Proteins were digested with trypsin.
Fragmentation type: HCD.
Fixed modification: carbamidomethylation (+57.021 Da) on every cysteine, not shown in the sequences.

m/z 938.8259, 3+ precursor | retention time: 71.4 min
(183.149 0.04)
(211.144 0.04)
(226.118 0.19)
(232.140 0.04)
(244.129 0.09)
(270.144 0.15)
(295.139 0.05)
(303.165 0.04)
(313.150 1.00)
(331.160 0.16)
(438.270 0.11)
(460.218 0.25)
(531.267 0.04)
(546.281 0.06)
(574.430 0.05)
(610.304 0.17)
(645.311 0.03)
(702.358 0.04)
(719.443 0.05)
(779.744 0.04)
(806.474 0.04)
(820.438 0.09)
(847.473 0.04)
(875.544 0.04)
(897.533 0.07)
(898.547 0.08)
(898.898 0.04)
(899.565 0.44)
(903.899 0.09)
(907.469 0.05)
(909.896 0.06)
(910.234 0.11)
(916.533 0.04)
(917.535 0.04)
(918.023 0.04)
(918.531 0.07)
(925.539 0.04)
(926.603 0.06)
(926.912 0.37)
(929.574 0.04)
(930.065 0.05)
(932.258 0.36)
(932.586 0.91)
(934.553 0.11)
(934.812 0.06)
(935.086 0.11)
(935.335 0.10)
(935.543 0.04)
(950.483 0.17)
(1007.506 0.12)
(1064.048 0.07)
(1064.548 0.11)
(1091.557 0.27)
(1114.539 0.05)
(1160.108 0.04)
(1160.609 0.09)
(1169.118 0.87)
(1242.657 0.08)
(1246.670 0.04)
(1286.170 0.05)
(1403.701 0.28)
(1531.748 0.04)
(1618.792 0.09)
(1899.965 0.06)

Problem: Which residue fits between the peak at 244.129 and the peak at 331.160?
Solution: Peak-to-peak difference 87.031; matches serine (S), residue mass 87.032.

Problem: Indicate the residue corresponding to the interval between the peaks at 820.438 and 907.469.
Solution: It works out to 87.031, which fits serine (S) (residue mass 87.032).

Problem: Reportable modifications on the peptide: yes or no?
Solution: Modified: yes (carbamylation on the N-terminus).

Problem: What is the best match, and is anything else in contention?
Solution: [Carbamyl]-SLSFPILNPALSQPSQPSSPLPGSHGR, 99%

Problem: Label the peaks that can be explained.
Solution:
183.149 PI-28 internal
211.144 PI internal
226.118 b2-18
232.140 y2
244.129 b2
303.165 a3
313.150 b3-18
331.160 b3
438.270 PILN internal
460.218 b4-18
546.281 y11(2+)
610.304 y6
645.311 y13-17(2+)
702.358 y14(2+)
820.438 y8
907.469 y9
950.483 y19(2+)
1007.506 y20(2+)
1064.048 y21(2+)
1064.548 y21(2+) iso1
1091.557 y11
1160.108 y23-18(2+)
1160.609 y23-17(2+)
1169.118 y23(2+)
1242.657 y24(2+)
1286.170 y25(2+)
1403.701 y14
1531.748 y15
1618.792 y16
1899.965 y19

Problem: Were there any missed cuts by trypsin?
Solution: Zero.

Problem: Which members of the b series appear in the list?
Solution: b2 and b3.

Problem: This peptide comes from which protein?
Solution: RING finger protein 214 (RNF214, Q8ND24), residues 483 to 509.